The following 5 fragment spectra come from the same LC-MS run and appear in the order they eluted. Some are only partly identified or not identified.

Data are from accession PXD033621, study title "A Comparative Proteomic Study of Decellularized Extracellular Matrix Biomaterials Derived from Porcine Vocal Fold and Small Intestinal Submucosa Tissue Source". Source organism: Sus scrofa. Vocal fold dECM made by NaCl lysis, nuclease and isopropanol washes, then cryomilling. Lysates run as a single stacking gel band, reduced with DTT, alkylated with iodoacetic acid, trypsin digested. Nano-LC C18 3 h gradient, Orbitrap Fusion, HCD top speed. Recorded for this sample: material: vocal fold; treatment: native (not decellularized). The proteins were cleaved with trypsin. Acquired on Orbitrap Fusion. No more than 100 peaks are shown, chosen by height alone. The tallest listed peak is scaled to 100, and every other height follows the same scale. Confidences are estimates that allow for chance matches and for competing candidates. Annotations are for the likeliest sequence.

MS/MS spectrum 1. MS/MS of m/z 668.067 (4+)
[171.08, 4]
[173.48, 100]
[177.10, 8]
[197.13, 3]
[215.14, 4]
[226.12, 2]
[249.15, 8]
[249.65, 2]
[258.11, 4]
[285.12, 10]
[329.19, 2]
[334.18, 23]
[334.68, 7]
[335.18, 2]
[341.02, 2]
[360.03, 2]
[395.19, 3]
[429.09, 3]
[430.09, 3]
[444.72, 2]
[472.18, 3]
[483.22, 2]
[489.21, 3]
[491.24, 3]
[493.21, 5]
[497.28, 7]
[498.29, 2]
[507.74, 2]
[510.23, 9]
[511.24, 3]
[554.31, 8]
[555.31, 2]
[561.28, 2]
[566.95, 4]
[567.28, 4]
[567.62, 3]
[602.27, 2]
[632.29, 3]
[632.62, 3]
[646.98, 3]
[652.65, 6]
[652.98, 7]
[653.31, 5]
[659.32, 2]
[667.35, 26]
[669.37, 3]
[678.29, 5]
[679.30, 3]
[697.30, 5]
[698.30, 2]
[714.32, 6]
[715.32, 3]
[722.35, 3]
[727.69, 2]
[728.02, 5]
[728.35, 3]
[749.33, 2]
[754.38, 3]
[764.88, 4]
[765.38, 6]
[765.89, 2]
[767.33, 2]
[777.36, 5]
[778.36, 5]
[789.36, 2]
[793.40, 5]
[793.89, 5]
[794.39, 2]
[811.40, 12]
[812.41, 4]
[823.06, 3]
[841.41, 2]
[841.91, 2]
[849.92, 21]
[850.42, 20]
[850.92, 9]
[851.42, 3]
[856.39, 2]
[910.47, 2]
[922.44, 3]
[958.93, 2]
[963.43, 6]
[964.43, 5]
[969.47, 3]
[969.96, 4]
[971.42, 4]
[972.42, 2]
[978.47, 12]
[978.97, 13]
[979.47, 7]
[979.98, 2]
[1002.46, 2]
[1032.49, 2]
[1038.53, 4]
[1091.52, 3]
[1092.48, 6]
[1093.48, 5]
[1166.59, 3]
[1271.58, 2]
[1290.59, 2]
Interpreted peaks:
y(3)+	329.19
y(5)+	497.28
y(5)++	249.15
y(6)+	554.31
y(7)++	334.18
y(8)+	754.38
y(9)+	811.40
y(10)+	910.47
y(12)+	1038.53
y(13)+	1166.59
y(17)++	764.88
y(18)++	793.40
y(19)++	849.92
y(19)+++	566.95
y(22)++	978.47
y(22)+++	652.65
y(25)+++	727.69
b(5)+	489.21
b(8)+	714.32
b(11)+	971.42
y(19)-NH3++	841.41
y(22)-H2O++	969.47
b(5)-NH3+	472.18
b(8)-NH3+	697.30
a(2)+	177.10
int PGA	226.12
int P[Oxidation]GS	258.11
int P[Oxidation]GN	285.12
int PGAP[Oxidation]GS	483.22
int P[Oxidation]GNPGA	510.23
y(5)++ 13C	249.65
y(7)++ 13C	334.68
y(7)++ 13C2	335.18
y(5)+ 13C	498.29
int P[Oxidation]GNPGA 13C	511.24
y(6)+ 13C	555.31
y(19)+++ 13C	567.28
y(19)+++ 13C2	567.62
y(22)+++ 13C	652.98
y(22)+++ 13C2	653.31
b(8)-NH3+ 13C	698.30
b(8)+ 13C	715.32
y(25)+++ 13C	728.02
y(25)+++ 13C2	728.35
y(17)++ 13C	765.38
y(17)++ 13C2	765.89
y(18)++ 13C	793.89
y(18)++ 13C2	794.39
y(9)+ 13C	812.41
y(19)-NH3++ 13C	841.91
y(19)++ 13C	850.42
y(19)++ 13C2	850.92
y(19)++ 13C3	851.42
y(22)-H2O++ 13C	969.96
b(11)+ 13C	972.42
y(22)++ 13C	978.97
y(22)++ 13C2	979.47
y(22)++ 13C3	979.98
Possible peptides:
- GFP[Oxidation]GNPGAP[Oxidation]GSP[Oxidation]GPAGHQGAVGSP[Oxidation]GPAGPR (70%)

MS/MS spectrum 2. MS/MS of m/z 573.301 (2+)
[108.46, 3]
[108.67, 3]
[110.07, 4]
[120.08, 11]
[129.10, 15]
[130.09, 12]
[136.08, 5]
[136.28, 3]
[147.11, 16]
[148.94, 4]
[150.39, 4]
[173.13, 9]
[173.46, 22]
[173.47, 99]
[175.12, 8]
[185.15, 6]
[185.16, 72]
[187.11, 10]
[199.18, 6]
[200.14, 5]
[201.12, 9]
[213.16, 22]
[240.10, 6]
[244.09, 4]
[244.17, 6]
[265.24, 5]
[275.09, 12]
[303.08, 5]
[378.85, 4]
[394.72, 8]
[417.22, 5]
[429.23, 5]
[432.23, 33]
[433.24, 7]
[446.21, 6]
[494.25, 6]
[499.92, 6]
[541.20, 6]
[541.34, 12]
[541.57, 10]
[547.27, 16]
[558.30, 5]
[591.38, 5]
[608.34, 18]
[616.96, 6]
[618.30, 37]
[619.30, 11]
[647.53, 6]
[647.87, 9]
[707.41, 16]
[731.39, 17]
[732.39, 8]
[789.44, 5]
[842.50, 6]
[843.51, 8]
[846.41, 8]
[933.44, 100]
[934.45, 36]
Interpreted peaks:
y(1)+	175.12
y(3)+	432.23
y(4)+	547.27
y(5)+	618.30
y(6)+	731.39
y(7)+	846.41
y(8)+	933.44
b(2)+	213.16
a(2)+	185.16
int VS	187.11
y(3)+ 13C	433.24
y(5)+ 13C	619.30
y(6)+ 13C	732.39
y(8)+ 13C	934.45
Possible peptides:
- LVSDIAN[Deamidated]AWR (99%)
Bond coverage: 7 of 9

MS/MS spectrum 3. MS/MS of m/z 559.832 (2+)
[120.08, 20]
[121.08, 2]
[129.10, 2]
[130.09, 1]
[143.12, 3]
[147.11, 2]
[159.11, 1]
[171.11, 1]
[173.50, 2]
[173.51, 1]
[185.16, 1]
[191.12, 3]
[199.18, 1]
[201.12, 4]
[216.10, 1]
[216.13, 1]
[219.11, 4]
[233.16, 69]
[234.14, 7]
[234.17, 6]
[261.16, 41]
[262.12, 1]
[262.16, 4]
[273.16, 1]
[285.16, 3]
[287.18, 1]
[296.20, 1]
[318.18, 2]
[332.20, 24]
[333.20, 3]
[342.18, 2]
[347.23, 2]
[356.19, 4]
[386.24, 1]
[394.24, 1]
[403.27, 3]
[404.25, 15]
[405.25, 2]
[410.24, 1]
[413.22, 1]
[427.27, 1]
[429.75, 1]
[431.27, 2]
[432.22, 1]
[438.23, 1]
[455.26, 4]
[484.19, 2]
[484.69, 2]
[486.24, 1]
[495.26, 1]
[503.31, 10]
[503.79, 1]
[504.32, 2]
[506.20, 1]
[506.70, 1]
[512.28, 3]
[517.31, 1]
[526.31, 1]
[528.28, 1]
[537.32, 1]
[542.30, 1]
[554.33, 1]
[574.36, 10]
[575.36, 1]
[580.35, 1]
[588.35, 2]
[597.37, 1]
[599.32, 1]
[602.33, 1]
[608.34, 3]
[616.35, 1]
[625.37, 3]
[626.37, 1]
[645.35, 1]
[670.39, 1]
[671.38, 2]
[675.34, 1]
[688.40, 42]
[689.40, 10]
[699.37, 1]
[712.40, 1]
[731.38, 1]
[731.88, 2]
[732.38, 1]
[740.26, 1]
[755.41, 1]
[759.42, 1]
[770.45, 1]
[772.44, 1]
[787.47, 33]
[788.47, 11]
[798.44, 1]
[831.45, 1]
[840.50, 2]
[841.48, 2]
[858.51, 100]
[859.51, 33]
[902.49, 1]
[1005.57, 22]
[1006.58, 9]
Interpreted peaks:
y(1)+	147.11
y(2)+	234.14
y(3)+	347.23
y(4)+	404.25
y(5)+	503.31
y(6)+	574.36
y(7)+	688.40
y(8)+	787.47
y(8)++	394.24
y(9)+	858.51
y(9)++	429.75
y(10)+	1005.57
b(2)+	261.16
b(3)+	332.20
b(4)+	431.27
b(6)+	616.35
b(8)+	772.44
y(1)-H2O+	129.10
y(1)-NH3+	130.09
y(2)-H2O+	216.13
y(4)-H2O+	386.24
y(7)-H2O+	670.39
y(7)-NH3+	671.38
y(8)-NH3+	770.45
y(9)-H2O+	840.50
y(9)-NH3+	841.48
b(5)-NH3+	528.28
b(6)-NH3+	599.32
b(8)-NH3+	755.41
a(2)+	233.16
a(4)+	403.27
a(6)+	588.35
int AV-CO	143.12
int AV	171.11
int FA-CO	191.12
int IS	201.12
int FA	219.11
int AVN	285.16
int FAV	318.18
int NAVG	342.18
int AVNA	356.19
F immonium	120.08
F immonium 13C	121.08
a(2)+ 13C	234.17
b(2)+ 13C	262.16
b(3)+ 13C	333.20
y(4)+ 13C	405.25
y(5)+ 13C	504.32
y(6)+ 13C	575.36
y(7)+ 13C	689.40
y(8)+ 13C	788.47
y(9)+ 13C	859.51
y(10)+ 13C	1006.58
Possible peptides:
- IFAVNAVGISK (90%)
Bond coverage: 10 of 10

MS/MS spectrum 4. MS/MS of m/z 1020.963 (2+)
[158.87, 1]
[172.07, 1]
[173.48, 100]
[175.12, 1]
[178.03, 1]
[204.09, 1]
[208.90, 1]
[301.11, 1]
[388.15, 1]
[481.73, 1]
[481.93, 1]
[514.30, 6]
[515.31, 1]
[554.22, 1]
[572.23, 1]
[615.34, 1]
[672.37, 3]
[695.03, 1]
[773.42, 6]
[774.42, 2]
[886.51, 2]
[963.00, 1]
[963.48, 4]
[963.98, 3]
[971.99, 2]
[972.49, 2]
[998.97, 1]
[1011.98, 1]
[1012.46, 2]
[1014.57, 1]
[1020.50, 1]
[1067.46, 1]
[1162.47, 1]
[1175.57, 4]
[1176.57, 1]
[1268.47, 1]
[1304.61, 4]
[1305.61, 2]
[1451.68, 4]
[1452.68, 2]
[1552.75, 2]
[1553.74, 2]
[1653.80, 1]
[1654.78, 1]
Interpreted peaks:
y(1)+	175.12
y(4)+	514.30
y(5)+	615.34
y(6)+	672.37
y(7)+	773.42
y(8)+	886.51
y(9)+	1014.57
y(10)+	1175.57
y(11)+	1304.61
y(12)+	1451.68
y(13)+	1552.75
y(14)+	1653.80
b(3)+	301.11
b(4)+	388.15
b(6)-H2O+	572.23
p-H2O++	1011.98
p-NH3++	1012.46
y(4)+ 13C	515.31
y(7)+ 13C	774.42
y(10)+ 13C	1176.57
y(11)+ 13C	1305.61
y(12)+ 13C	1452.68
Possible peptides:
- N[Deamidated]GQSTTFEC[Carboxymethyl]QITGTPEIR (85%)
Bond coverage: 13 of 17; Protein match: Titin (A0A480SN35); Location: 342-359

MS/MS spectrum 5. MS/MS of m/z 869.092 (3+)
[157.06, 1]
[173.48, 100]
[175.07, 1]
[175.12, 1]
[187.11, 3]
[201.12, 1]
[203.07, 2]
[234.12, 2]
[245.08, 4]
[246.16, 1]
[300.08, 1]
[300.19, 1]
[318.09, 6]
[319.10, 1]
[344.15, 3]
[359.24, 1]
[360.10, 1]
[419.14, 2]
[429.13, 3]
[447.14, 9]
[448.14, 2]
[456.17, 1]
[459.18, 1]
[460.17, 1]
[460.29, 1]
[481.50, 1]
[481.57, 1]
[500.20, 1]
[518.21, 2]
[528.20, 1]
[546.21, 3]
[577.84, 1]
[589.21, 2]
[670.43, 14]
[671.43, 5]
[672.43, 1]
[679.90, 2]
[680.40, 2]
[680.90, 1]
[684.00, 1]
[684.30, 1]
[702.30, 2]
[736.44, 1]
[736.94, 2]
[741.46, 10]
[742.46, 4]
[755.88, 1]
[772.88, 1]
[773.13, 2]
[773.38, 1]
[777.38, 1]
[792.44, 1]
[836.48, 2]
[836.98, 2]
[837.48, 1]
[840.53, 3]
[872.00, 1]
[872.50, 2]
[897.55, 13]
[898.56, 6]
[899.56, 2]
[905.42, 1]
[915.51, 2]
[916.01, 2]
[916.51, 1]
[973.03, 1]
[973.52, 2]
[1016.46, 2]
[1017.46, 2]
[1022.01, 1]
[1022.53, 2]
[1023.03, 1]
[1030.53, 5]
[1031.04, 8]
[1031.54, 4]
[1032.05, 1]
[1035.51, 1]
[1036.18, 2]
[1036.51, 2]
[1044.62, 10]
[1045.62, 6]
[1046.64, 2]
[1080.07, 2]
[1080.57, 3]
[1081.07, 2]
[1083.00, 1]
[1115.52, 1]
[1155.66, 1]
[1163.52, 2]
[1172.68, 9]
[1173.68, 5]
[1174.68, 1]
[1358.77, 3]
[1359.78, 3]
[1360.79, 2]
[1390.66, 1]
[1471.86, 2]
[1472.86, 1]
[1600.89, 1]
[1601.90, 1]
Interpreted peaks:
y(1)+	175.12
y(2)+	246.16
y(3)+	359.24
y(4)+	460.29
y(6)+	670.43
y(7)+	741.46
y(8)+	840.53
y(9)+	897.55
y(10)+	1044.62
y(11)+	1172.68
y(12)+	1358.77
y(12)++	679.90
y(13)+	1471.86
y(13)++	736.44
y(14)+	1600.89
y(15)++	836.48
y(16)++	872.00
y(17)++	915.51
y(18)++	973.03
y(19)++	1030.53
y(20)++	1080.07
b(2)+	203.07
b(3)+	318.09
b(4)+	447.14
b(5)+	546.21
y(11)-NH3+	1155.66
y(11)-H2O++	577.84
y(14)-NH3++	792.44
b(3)-H2O+	300.08
b(4)-H2O+	429.13
b(5)-H2O+	528.20
b(21)-NH3++	1115.52
a(2)+	175.07
a(4)+	419.14
a(5)+	518.21
int DEV	344.15
int DDE	360.10
b(3)+ 13C	319.10
b(4)+ 13C	448.14
y(6)+ 13C	671.43
y(6)+ 13C2	672.43
y(12)++ 13C	680.40
y(12)++ 13C2	680.90
y(13)++ 13C	736.94
y(7)+ 13C	742.46
y(15)++ 13C	836.98
y(15)++ 13C2	837.48
y(16)++ 13C	872.50
y(9)+ 13C	898.56
y(9)+ 13C2	899.56
y(17)++ 13C	916.01
y(17)++ 13C2	916.51
y(19)++ 13C	1031.04
y(19)++ 13C2	1031.54
y(10)+ 13C	1045.62
y(20)++ 13C	1080.57
y(20)++ 13C2	1081.07
y(11)+ 13C	1173.68
y(11)+ 13C2	1174.68
y(13)+ 13C	1472.86
y(14)+ 13C	1601.90
Possible peptides:
- SDDEVDDSAAELK[Carboxymethyl]QFGVAPLTIAR (75%)